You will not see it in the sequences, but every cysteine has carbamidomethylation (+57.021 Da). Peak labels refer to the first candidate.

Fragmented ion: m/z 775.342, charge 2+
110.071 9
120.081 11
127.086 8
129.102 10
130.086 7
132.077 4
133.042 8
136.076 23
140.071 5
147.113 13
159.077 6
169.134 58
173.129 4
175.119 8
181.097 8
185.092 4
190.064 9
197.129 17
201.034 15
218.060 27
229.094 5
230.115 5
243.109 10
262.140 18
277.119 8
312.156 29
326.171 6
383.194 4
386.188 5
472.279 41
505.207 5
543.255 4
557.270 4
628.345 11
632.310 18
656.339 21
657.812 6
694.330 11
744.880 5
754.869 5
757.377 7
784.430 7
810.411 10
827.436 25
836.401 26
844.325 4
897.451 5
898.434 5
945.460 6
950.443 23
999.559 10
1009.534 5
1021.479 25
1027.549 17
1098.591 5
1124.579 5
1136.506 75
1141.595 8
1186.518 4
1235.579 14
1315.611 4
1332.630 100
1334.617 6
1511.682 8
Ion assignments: [(147.113, "y1 +K"), (262.140, "y2 +D"), (472.279, "y4 +PI"), (632.310, "y5 +C"), (836.401, "y7 +GF"), (950.443, "y8 +N"), (1021.479, "y9 +A"), (1136.506, "y10 +D"), (1235.579, "y11 +V"), (1332.630, "y12 +P"), (218.060, "b2 +GC"), (129.102, "y1-18"), (130.086, "y1-17"), (1315.611, "y12-17"), (657.812, "y12-18^2"), (190.064, "a2"), (169.134, "PV-28 internal"), (197.129, "PV internal"), (243.109, "ANG internal"), (312.156, "PVD internal"), (326.171, "PID internal"), (383.194, "PVDA internal"), (120.081, "Imm-F"), (133.042, "Imm-C(cam)")]
Matches:
* GCPVDANGFCPIDK (0.99)
Modifications: only the fixed ones
Chemical formula: C65H100N18O22S2
Theoretical neutral mass: 1548.6701 Da
Explained intensity: 64%
Backbone bonds with an ion: 10 of 13
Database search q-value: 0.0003
Neutral mass: 1548.669 Da
Order not shown by the fragments: G1-C2, G8-F9, P11-I12

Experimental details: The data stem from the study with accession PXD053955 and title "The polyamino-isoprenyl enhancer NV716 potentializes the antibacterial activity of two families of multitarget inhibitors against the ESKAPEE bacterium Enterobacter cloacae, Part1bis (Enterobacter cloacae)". Species sampled: Enterobacter cloacae. Digestion of the proteins employed trypsin. The experiment used Q Exactive Plus as its mass spectrometer. Charge deconvolution was applied to those fragments whose charge was readable.